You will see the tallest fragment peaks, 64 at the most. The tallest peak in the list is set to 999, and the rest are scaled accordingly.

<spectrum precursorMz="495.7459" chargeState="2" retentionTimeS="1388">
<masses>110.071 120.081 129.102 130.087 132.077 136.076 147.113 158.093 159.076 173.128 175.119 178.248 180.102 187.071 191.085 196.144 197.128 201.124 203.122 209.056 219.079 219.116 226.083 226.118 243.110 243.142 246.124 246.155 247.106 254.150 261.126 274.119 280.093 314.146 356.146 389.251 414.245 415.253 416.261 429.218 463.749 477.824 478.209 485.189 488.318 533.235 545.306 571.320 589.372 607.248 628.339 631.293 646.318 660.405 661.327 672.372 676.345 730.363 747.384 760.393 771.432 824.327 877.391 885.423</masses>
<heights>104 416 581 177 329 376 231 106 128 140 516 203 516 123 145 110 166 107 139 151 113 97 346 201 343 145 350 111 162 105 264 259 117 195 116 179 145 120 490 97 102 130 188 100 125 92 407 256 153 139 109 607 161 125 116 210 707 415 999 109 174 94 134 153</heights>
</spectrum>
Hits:
1) NQAMEGLAR at M+1 [fairly high, 90%]
Elemental formula: C39H68N14O14S
Monoisotopic mass: 988.4760 Da
Order not shown by the fragments: N1-Q2, G6-L7
Explained peaks: [(175.119, "y(1)"), (246.155, "y(2)"), (416.261, "y(4)"), (545.306, "y(5)"), (676.345, "y(6)"), (747.384, "y(7)"), (243.110, "b(2)"), (314.146, "b(3)"), (158.093, "y(1)-NH3"), (730.363, "y(7)-NH3"), (429.218, "y(8)-H2O²⁺"), (226.083, "b(2)-NH3")]

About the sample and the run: The material is from Moorella thermoacetica ATCC 39073. The protease used was trypsin. Which instrument and fragmentation? Orbitrap Fusion Lumos and HCD.